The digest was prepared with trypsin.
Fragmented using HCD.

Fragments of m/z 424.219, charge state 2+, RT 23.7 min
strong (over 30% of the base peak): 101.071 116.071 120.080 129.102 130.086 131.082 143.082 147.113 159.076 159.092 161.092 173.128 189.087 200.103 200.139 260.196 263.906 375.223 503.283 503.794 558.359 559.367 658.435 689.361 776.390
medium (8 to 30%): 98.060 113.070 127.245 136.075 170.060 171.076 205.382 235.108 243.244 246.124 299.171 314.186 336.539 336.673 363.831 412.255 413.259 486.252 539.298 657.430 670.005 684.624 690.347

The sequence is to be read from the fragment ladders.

The 2+ precursor ion, m/z 424.219, has neutral mass 846.423 Da.

y ions, from the C-terminus, starting at water plus a proton (19.018):
y1 147.113: +128.095 = K
y2 260.196: +113.083 = L/I
y3 375.223: +115.027 = D
y4 503.283: +128.060 = Q
y5 689.361: +186.078 = W
y6 776.390: +87.029 = S
Mass difference, last y ion to MH+: 71.04 = A

Spectrum assigned to ASWQDLK (calc. 846.424 Da). These steps cannot tell L from I.

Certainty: secure
Explained peaks: imm(Q) = 101.071, y1-H2O+ = 129.102, y1-NH3+ = 130.086, a2+ = 131.082, y1+ = 147.113, b2+ = 159.076, imm(W) = 159.092, y2+ = 260.196, y5-NH3++ = 336.673, y3+ = 375.223, y4-NH3+ = 486.252, y4+ = 503.283, y5+ = 689.361, y6+ = 776.390